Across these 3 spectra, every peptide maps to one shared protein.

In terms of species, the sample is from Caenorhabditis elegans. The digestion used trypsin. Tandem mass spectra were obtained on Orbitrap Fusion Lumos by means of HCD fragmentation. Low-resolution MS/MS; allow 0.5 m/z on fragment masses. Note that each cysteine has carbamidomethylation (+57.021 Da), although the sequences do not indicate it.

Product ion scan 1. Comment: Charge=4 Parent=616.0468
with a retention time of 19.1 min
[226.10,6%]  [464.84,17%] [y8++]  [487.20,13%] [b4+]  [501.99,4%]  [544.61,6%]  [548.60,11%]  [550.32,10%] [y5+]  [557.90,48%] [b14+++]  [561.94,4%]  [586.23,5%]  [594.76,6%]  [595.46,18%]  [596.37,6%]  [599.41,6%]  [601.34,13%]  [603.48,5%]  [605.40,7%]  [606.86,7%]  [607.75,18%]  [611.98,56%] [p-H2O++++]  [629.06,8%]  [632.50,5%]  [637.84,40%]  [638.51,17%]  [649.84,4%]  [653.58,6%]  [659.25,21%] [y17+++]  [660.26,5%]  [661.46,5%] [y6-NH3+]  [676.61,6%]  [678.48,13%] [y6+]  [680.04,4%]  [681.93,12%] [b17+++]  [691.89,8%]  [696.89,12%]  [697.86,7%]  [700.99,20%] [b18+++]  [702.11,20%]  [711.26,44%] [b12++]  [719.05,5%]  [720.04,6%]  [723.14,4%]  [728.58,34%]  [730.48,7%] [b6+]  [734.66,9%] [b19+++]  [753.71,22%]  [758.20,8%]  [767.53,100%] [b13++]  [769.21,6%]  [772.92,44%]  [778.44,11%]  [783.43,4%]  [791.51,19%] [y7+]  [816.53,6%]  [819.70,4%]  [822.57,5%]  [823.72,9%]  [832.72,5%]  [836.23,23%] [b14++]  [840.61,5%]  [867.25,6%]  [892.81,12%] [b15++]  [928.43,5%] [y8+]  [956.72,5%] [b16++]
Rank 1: RTNDQDRDSQGFIHLQMGTNK
How sure: 0.99
Other candidates: none

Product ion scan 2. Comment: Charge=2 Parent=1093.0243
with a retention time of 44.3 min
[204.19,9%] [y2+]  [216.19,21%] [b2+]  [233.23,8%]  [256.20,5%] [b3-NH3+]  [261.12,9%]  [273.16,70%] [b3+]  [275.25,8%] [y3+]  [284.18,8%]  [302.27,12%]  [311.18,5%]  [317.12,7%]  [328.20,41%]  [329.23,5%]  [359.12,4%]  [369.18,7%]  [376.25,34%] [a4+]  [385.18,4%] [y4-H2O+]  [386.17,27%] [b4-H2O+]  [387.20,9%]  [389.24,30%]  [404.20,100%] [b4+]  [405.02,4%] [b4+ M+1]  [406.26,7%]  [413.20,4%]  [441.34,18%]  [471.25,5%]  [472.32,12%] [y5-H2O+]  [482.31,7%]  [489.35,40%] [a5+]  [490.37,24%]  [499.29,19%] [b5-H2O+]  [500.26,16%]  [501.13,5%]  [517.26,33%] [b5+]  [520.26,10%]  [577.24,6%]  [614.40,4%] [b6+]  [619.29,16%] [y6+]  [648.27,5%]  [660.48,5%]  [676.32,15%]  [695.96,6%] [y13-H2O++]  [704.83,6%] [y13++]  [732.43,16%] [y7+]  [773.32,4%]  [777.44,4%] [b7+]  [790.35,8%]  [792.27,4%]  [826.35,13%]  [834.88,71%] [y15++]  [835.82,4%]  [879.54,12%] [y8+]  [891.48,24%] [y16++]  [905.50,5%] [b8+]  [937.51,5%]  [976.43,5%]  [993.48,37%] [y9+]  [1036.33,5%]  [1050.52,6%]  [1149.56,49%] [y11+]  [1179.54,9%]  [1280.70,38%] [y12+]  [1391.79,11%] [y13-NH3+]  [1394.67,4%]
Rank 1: SQGMIPYQMGVNFLESQAGK
How sure: 0.99
Other candidates: none

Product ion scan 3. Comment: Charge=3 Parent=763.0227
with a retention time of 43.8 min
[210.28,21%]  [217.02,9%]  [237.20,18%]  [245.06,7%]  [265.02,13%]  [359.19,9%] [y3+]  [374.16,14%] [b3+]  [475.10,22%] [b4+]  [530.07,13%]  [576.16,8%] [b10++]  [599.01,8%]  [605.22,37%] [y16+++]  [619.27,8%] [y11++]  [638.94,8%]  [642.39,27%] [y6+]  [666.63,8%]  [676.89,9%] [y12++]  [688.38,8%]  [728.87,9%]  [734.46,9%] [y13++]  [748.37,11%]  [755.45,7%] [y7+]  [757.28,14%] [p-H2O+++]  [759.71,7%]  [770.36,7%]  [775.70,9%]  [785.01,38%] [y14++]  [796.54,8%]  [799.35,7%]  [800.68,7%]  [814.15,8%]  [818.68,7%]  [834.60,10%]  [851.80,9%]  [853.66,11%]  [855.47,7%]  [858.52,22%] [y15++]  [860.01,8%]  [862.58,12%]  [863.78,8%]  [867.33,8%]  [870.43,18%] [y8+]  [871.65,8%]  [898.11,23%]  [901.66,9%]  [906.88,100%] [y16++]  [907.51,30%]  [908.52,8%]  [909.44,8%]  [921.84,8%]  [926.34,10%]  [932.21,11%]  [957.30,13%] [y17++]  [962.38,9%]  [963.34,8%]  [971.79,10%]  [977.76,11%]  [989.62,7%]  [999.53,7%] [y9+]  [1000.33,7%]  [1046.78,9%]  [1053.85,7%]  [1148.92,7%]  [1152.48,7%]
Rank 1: (-17.03)-QVYTPFTDDTHEDLPADIAR
How sure: 0.99
Other candidates: none

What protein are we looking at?
Calponin-like protein OV9M (clik-1, Q23050).

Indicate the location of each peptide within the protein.
RTNDQDRDSQGFIHLQMGTNK (229-249), SQGMIPYQMGVNFLESQAGK (321-340), QVYTPFTDDTHEDLPADIAR (348-367).

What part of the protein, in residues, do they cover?
The covered part amounts to 61 of 406 residues (15%).